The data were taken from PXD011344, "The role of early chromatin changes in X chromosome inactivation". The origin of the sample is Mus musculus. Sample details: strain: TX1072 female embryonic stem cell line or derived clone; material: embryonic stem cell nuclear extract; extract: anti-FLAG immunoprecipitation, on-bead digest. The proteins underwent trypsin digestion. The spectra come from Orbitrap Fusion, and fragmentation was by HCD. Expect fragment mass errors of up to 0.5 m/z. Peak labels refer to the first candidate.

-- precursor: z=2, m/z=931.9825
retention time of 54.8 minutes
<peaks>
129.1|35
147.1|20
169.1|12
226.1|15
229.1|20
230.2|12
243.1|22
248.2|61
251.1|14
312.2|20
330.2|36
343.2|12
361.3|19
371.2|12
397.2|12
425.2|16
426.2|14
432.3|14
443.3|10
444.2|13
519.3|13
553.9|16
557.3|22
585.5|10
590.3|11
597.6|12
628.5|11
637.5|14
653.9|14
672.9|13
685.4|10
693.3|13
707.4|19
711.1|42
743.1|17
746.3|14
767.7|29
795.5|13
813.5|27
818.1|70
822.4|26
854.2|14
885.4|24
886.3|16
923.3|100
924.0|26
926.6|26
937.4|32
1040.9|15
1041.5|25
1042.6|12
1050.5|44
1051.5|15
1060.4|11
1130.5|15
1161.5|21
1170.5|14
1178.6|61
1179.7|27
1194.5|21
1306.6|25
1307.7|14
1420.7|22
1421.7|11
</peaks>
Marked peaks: [(147.1, "y1"), (248.2, "y2"), (361.3, "y3"), (432.3, "y4"), (519.3, "y5"), (590.3, "y6"), (693.3, "y7"), (822.4, "y8"), (937.4, "y9"), (1050.5, "y10"), (1178.6, "y11"), (1306.6, "y12"), (653.9, "y12^2"), (1420.7, "y13"), (711.1, "y13^2"), (818.1, "y15^2"), (229.1, "b2"), (330.2, "b3"), (443.3, "b4"), (557.3, "b5"), (685.4, "b6"), (813.5, "b7"), (926.6, "b8"), (1041.5, "b9"), (1170.5, "b10"), (637.5, "b11^2"), (672.9, "b12^2"), (129.1, "y1-H2O"), (343.2, "y3-H2O"), (1161.5, "y11-NH3"), (312.2, "b3-H2O"), (425.2, "b4-H2O"), (795.5, "b7-H2O"), (923.3, "prec-H2O^2"), (1042.6, "b9 iso1"), (1051.5, "y10 iso1"), (1179.7, "y11 iso1"), (1307.7, "y12 iso1"), (1421.7, "y13 iso1")]
Suggested sequence: LDTINKQLDECASAITK
Estimated probability: 99%
PTMs: none
Chemical formula: C78H135N21O29S
Calculated monoisotopic mass: 1861.9455 Da
Matched intensity: 72%
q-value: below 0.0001
Protein: Structural maintenance of chromosomes protein 4 (Smc4, Q8CG47)
Residues: 904-920
Observed mass: 1861.950 Da
Residues whose order the peaks leave open: L1-D2